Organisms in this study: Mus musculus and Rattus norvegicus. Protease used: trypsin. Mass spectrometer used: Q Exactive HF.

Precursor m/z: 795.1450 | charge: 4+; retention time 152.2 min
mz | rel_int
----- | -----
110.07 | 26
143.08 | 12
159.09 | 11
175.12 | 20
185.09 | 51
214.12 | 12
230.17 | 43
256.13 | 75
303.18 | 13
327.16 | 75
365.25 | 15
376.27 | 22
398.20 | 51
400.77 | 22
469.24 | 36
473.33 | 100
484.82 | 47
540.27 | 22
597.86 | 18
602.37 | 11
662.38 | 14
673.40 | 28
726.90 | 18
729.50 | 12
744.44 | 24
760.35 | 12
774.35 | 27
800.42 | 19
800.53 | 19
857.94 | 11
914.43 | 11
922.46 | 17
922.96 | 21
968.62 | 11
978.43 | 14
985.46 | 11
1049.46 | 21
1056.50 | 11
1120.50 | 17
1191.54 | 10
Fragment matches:
y1 +K(tmt): 376.27
y2 +P: 473.33
y3 +E: 602.37
y4 +A: 673.40
y5 +A: 744.44
b3 +(tmt)-K(tmt)AA: 729.50
b3^2: 365.25
b4 +A: 800.53
b4^2: 400.77
b6 +PA: 968.62
b6^2: 484.82
b8^2 +PE: 597.86
b9^2 +E: 662.38
b10^2 +E: 726.90
b11^2 +M(ox): 800.42
b12^2 +D: 857.94
b13^2 +E: 922.46
AA internal: 143.08
AAA internal: 214.12
tag ion: 230.17
b13^2 iso1: 922.96
Peptide call: (tmt)-K(tmt)AAAPAPEEEM(ox)DEC(mmts)EQALAAEPK(tmt) (0.99)
Modified residues: a TMT 6/10/11-plex tag on the N-terminus, a TMT 6/10/11-plex tag on K1, oxidation on M11, methylthio (MMTS) blocking on C14 and a TMT 6/10/11-plex tag on K23
Formula: C126[13C]12H224N29[15N]3O46S3
Calculated monoisotopic mass: 3176.5648 Da
Precursor error: -4.4 ppm
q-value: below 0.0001